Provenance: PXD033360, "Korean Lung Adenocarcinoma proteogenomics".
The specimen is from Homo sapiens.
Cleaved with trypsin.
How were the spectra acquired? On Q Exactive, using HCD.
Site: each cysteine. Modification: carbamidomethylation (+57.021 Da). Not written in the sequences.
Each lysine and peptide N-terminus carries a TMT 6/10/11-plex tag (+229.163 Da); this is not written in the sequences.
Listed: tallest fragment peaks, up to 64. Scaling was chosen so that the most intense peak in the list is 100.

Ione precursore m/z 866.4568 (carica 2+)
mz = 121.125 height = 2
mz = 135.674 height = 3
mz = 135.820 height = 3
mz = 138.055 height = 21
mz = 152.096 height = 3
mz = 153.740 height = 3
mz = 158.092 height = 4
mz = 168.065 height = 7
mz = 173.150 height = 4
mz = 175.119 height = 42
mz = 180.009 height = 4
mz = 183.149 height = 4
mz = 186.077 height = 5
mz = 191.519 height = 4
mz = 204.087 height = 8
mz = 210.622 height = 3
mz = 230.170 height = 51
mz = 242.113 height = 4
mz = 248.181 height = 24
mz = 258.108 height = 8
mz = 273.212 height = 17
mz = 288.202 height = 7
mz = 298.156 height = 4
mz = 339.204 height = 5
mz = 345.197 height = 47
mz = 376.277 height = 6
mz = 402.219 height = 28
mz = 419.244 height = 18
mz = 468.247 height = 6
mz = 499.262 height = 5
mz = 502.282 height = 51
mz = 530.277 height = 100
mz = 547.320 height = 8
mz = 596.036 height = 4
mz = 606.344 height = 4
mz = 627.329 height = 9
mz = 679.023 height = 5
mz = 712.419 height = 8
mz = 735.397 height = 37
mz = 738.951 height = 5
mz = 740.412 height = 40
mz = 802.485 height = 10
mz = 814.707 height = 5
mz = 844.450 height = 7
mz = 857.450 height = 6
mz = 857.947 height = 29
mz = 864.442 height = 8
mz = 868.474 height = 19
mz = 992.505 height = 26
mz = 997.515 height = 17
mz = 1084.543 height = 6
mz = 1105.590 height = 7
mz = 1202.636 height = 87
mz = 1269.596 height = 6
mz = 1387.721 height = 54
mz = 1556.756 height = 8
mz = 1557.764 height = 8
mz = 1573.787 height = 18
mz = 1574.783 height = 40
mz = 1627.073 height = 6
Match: DGQPLQESTSATLR (confidence 0.99)
Mods: only the fixed ones
Molecular formula: C69[13C]4H123N20[15N]O27
Precursor mass error: -0.7 ppm
Explained intensity: 72%
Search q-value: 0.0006
Species: Homo sapiens
What each peak is: 175.12 (y1); 288.20 (y2); 547.32 (y5); 735.40 (y7); 864.44 (y8); 992.51 (y9); 1105.59 (y10); 1202.64 (y11); 1387.72 (y13); 345.20 (b1); 402.22 (b2); 530.28 (b3); 627.33 (b4); 740.41 (b5); 868.47 (b6); 997.52 (b7); 1084.54 (b8); 158.09 (y1-NH3); 502.28 (a3); 712.42 (a5); 857.45 (precursor-H2O^2); 857.95 (precursor-NH3^2); 258.11 (int. QE); 339.20 (int. QPL); 468.25 (int. PLQE); 230.17 (whole tag)